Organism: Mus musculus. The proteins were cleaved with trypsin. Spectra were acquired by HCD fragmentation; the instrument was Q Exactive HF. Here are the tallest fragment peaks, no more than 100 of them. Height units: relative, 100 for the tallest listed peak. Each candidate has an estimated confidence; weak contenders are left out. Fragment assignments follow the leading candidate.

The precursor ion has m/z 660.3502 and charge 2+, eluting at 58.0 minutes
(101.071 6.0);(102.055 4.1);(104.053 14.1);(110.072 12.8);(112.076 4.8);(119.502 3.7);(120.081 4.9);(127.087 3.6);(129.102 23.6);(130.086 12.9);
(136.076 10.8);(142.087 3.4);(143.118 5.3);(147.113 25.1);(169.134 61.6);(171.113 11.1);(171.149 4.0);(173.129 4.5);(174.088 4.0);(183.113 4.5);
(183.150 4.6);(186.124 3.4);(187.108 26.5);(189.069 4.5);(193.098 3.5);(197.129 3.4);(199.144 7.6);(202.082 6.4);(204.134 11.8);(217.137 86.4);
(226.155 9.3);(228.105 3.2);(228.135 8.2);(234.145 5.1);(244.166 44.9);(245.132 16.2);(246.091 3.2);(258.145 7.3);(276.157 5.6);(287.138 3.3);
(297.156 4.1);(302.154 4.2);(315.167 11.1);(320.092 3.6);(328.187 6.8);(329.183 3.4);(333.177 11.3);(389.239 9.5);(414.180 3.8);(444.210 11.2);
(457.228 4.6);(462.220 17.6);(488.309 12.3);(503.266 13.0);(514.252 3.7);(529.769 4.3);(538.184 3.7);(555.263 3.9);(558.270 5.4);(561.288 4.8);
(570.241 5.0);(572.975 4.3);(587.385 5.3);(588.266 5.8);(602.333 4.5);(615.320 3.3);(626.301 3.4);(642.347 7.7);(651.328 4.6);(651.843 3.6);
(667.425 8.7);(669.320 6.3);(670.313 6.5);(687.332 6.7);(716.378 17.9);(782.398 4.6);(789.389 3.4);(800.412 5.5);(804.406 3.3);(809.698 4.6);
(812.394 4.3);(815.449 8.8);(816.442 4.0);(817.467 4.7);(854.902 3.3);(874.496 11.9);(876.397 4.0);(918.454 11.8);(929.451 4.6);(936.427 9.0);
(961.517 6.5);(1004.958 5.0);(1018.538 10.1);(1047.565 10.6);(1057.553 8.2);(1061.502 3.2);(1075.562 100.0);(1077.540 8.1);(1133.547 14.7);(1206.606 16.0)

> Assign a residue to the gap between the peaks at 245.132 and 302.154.
Peak-to-peak difference 57.022; matches glycine (G), residue mass 57.021.

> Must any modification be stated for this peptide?
Modifications to report: none.

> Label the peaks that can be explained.
mz,ion
147.113,y1 +K
276.157,y2 +E
389.239,y3 +L
488.309,y4 +V
817.467,y7 +TEV
874.496,y8 +G
961.517,y9 +S
1018.538,y10 +G
1075.562,y11 +G
1206.606,y12 +M
245.132,b2 +IM
302.154,b3 +G
129.102,y1-H2O
130.086,y1-NH3
258.145,y2-H2O
1057.553,y11-H2O
529.769,y11-NH3(2+)
217.137,a2
202.082,int(GGS)
246.091,int(MGG)
328.187,int(EVV)
102.055,imm E
104.053,imm M

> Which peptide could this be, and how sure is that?
IMGGSGTEVVLEK
Estimated probability: 99%

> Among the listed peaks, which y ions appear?
y1, y2, y3, y4, y7, y8, y9, y10, y11 and y12.

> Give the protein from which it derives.
Leucine zipper protein 1 (Luzp1, Q8R4U7), residues 769 to 781.